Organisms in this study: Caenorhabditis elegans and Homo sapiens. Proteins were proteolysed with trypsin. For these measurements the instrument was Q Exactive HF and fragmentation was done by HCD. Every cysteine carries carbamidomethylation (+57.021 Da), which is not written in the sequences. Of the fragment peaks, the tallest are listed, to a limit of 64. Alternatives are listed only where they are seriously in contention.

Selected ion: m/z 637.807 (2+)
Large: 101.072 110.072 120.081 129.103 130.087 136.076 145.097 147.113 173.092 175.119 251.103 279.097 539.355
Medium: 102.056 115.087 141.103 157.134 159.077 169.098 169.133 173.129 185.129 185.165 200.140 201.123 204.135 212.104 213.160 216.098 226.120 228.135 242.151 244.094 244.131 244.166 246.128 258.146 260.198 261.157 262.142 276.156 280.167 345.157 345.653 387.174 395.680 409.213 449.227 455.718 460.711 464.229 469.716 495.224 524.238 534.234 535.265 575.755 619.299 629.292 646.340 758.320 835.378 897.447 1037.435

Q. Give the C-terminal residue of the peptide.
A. Lysine, written K.

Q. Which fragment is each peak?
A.
147.11	y1+
276.16	y2+
646.34	y5+
897.45	y7+
449.23	y7++
279.10	b2+
758.32	b6+
129.10	y1-H2O+
130.09	y1-NH3+
258.15	y2-H2O+
251.10	a2+
629.29	prec-NH3++
101.07	imm. Q
102.06	imm. E
110.07	imm. H
136.08	imm. Y

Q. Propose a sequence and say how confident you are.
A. DYVNHELQEK, probability 99%

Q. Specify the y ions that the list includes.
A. y1, y2, y5 and y7.

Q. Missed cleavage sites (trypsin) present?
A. No site was missed.